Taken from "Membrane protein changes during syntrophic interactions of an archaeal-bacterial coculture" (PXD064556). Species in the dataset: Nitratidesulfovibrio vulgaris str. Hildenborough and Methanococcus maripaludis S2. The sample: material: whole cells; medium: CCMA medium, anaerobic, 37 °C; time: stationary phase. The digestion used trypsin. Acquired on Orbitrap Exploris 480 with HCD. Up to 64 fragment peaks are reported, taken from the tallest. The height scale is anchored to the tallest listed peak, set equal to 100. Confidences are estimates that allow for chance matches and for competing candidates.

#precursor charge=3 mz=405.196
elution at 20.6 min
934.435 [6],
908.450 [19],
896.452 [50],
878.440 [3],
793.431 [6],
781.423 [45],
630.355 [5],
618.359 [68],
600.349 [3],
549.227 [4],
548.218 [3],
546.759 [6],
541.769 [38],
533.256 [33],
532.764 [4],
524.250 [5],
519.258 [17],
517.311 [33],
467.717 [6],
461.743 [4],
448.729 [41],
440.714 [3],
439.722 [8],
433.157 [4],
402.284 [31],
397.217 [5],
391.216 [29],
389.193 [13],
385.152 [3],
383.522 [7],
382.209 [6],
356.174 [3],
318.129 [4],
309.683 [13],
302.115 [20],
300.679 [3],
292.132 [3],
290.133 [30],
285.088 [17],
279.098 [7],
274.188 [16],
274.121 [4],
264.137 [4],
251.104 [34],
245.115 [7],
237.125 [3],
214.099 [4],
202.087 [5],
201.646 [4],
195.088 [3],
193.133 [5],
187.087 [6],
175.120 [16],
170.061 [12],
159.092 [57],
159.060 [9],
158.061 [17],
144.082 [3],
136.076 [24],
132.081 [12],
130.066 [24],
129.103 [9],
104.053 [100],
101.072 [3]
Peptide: MWDYTDKVR - confident, 99%
Mods: none
Molecular formula: C54H80N14O16S
Monoisotopic mass: 1212.5597 Da
Intensity explained: 74%
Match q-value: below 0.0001
Precursor neutral mass: 1212.566 Da
Order not shown by the fragments: none
Fragment matches:
immonium M: 104.053
y5: 618.359
immonium W: 159.092
y7: 896.452
y6: 781.423
y7++: 448.729
y8++: 541.769
internal DY-CO: 251.104
y4: 517.311
y8-NH3++: 533.256
y3: 402.284
a2: 290.133
y6++: 391.216
immonium Y: 136.076
internal WD: 302.115
y2: 274.188
y1: 175.120
y5++: 309.683
y7-H2O++: 439.722
internal DY: 279.098
y6-H2O++: 382.209
y3-NH3++: 193.133
internal WD-CO: 274.121
b3: 433.157
y8-H2O++: 532.764
b2: 318.129
y3++: 201.646
y7-H2O: 878.440
y5-H2O: 600.349
y5-H2O++: 300.679